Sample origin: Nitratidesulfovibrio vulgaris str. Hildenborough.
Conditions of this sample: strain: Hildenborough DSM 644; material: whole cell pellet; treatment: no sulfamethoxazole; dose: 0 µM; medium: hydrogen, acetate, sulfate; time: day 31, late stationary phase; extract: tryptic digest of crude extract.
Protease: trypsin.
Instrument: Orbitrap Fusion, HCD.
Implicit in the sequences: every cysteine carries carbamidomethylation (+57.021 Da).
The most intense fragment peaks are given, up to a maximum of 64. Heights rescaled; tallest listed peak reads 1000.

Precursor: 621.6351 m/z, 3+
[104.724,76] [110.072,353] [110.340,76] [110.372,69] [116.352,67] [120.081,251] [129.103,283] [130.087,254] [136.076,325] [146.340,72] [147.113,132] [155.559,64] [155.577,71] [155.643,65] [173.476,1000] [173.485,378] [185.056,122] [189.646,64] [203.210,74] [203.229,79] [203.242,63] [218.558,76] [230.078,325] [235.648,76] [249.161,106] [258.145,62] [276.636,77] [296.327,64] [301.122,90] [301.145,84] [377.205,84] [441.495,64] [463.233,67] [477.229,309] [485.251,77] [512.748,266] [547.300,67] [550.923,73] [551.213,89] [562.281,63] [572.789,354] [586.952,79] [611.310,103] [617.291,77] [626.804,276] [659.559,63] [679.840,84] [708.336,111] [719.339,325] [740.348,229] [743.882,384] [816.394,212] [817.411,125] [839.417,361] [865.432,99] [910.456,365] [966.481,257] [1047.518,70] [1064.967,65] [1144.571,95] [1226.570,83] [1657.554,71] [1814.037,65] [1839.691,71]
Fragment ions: 147.113 y1+ +K, 377.205 y3+ +TE, 611.310 y5+ +YA, 740.348 y6+ +E, 839.417 y7+ +V, 910.456 y8+ +A, 1047.518 y9+ +H, 1144.571 y10+ +P, 572.789 y10++, 679.840 y12++ +DV, 743.882 y13++ +K, 817.411 y14++ +F, 230.078 b2+ +DN, 719.339 b6+, 816.394 b7+ +P, 477.229 b8++ +H, 512.748 b9++ +A, 562.281 b10++ +V, 626.804 b11++ +E, 708.336 b12++ +Y, 129.103 y1-H2O+, 130.087 y1-NH3+, 258.145 y2-H2O+, 865.432 y15-H2O++, 110.072 imm(H), 120.081 imm(F), 136.076 imm(Y)
Rank 1: DNFKDVPHAVEYATEK
Conf.: near certain
Runners-up: nothing close
Mass error: -0.6 ppm
Bond coverage: 12 of 15
Source protein: Outer membrane protein assembly factor BamD (bamD, Q72B03)
Measured neutral mass: 1861.883 Da